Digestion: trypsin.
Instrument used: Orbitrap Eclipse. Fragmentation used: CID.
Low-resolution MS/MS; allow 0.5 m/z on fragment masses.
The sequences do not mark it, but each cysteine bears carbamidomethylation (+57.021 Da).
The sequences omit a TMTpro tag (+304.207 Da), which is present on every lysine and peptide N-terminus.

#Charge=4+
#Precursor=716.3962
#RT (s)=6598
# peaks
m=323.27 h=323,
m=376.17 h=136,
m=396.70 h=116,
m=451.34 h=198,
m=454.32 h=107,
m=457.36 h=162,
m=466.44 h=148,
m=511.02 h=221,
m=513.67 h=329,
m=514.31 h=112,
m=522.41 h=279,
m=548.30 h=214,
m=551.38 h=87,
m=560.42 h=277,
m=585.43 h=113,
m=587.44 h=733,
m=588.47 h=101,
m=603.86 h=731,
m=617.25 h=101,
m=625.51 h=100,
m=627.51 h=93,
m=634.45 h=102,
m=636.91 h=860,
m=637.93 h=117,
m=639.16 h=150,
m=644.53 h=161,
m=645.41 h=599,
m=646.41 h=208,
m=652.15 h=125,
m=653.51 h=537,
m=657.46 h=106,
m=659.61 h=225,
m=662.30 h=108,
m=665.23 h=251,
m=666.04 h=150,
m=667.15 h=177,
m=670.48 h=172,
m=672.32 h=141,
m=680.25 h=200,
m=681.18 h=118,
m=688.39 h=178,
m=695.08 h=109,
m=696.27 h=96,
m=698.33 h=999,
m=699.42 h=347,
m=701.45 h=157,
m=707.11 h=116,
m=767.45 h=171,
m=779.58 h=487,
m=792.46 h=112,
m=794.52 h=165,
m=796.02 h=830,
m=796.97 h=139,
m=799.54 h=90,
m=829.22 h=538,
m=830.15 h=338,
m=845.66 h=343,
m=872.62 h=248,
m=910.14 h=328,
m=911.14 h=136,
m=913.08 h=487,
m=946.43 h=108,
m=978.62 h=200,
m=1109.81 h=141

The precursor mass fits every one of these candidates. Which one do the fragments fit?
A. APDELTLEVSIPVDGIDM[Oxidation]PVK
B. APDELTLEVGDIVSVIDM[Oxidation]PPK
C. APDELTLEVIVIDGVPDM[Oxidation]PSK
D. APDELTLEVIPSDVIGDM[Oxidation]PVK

Choice B, APDELTLEVGDIVSVIDM[Oxidation]PPK. Matches (b and y ions) = 9 for A, 18 for B, 7 for C and 8 for D.

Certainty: confident
Fragment ions:
451.34 → y1
548.30 → y2
645.41 → y3
323.27 → y3++
792.46 → y4
396.70 → y4++
454.32 → y5++
603.86 → y8++
653.51 → y9++
767.45 → y11++
796.02 → y12++
845.66 → y13++
910.14 → y14++
376.17 → b1
665.23 → b10++
779.58 → b12++
829.22 → b13++
872.62 → b14++
978.62 → b16++
1109.81 → b18++
913.08 → b15-H2O++
560.42 → y7++ or a3
646.41 → y3 13C